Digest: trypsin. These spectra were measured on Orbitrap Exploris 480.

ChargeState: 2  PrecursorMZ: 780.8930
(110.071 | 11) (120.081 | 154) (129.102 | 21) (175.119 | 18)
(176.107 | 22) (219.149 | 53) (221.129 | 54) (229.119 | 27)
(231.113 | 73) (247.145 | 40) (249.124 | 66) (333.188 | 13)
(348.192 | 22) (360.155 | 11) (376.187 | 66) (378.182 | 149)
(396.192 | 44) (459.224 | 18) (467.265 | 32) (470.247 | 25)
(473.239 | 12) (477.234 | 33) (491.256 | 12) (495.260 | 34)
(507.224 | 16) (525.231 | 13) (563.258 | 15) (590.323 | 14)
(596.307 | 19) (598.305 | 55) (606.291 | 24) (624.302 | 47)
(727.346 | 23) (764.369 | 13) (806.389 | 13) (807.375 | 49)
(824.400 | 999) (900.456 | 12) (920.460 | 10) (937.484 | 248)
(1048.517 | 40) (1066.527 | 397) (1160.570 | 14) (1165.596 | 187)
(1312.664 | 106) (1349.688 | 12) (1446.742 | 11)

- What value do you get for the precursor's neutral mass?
  Computed: 1559.771 Da. Method: (m/z − 1.00728) × 2.

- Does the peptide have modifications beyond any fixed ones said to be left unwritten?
  Nope.

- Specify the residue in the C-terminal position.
  Arginine, R.

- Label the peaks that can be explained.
  175.119 (y1); 333.188 (y3); 470.247 (y4); 598.305 (y5); 727.346 (y6); 824.400 (y7); 937.484 (y8); 1066.527 (y9); 1165.596 (y10); 1312.664 (y11); 249.124 (b2); 396.192 (b3); 495.260 (b4); 624.302 (b5); 806.389 (y7-18); 807.375 (y7-17); 920.460 (y8-17); 1048.517 (y9-18); 231.113 (b2-18); 378.182 (b3-18); 606.291 (b5-18); 221.129 (a2); 467.265 (a4); 596.307 (a5); 219.149 (internal FV-28); 229.119 (internal VE); 247.145 (internal FV); 348.192 (internal TFV); 376.187 (internal FVE); 477.234 (internal TFVE); 563.258 (internal PEQHA); 110.071 (imm(H)); 120.081 (imm(F))

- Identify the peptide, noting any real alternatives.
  {"FTFVEIPEQHASR": "99%"}

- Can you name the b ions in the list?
  b2, b3, b4 and b5.

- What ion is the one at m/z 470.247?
  At m/z 470.247: y4, corresponding to the last 4 residues (HASR), charge 1+.

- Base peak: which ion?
  m/z 824.400 is labelled y7, which refers to the last 7 residues (PEQHASR), charge 1+.